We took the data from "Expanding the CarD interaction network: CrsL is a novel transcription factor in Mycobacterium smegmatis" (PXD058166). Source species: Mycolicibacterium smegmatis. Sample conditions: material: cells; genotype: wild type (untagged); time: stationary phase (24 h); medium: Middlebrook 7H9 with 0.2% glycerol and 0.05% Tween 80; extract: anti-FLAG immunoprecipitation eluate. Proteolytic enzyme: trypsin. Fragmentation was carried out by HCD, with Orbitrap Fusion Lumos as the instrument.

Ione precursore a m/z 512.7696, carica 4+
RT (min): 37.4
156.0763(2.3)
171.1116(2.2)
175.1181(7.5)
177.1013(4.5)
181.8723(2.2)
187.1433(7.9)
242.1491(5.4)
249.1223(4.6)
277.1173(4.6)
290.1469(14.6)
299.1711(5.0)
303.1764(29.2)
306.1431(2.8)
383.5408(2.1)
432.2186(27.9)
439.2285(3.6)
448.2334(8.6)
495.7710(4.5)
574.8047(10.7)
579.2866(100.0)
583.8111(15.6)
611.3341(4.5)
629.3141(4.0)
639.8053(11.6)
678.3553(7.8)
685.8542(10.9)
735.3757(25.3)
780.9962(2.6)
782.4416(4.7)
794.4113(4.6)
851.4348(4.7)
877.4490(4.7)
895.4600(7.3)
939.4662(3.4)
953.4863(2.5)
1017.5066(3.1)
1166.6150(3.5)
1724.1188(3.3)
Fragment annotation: 171.1116: b2, 175.1181: y1, 249.1223: internal FE-CO, 277.1173: internal FE, 290.1469: y4²⁺, 303.1764: y2, 306.1431: internal TGF, 432.2186: y3, 439.2285: b9-H2O²⁺, 448.2334: b9²⁺, 495.7710: b10-H2O²⁺, 574.8047: b12-H2O²⁺, 579.2866: y4, 583.8111: b12²⁺, 678.3553: y5, 685.8542: b14²⁺, 735.3757: y6, 794.4113: b8, 877.4490: b9-H2O, 895.4600: b9, 939.4662: y8, 1166.6150: b12
Match: AVHKGDSVTITGFGVFEQR
Posterior probability: 0.99
Other contenders: nothing close
PTMs: none; Error: +0.3 ppm; Bond coverage: 11 of 18; Protein: DNA-binding protein HupB (hup, Q9ZHC5); Taxon: Mycolicibacterium smegmatis; Precursor neutral mass: 2047.049 Da